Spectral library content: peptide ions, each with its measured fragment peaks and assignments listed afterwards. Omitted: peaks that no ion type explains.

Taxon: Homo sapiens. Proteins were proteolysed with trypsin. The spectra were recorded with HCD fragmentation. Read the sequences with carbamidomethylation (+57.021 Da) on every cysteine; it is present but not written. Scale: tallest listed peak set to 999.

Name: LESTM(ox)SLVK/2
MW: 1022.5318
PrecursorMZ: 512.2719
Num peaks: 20
129.102 66 y1-H2O
130.086 41 y1-NH3
147.112 119 y1
215.138 999 a2
243.133 458 b2
246.181 46 y2
336.121 22 internal STM(ox)
348.158 19 internal M(ox)SL
359.263 19 y3
382.206 23 y7-H2O^2
446.298 80 y4
529.335 21 y5-CH4SO
593.330 60 y5
630.385 24 y6-CH4SO
694.379 94 y6
717.412 548 y7-CH4SO
763.395 24 y7-H2O
781.410 959 y7
846.456 113 y8-CH4SO
910.451 284 y8
Conf.: 0.99

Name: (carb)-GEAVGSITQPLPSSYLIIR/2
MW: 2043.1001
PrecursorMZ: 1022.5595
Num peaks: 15
175.119 49 y1
230.077 139 b2
301.113 554 b3
400.181 458 b4
401.283 48 y3
457.208 153 b5
526.226 224 b6-H2O
544.230 77 b6
639.307 86 b7-H2O
886.437 137 b9
948.553 199 y8
1158.687 999 y10
1286.757 88 y11
1387.803 558 y12
1644.940 92 y15
Conf.: 0.99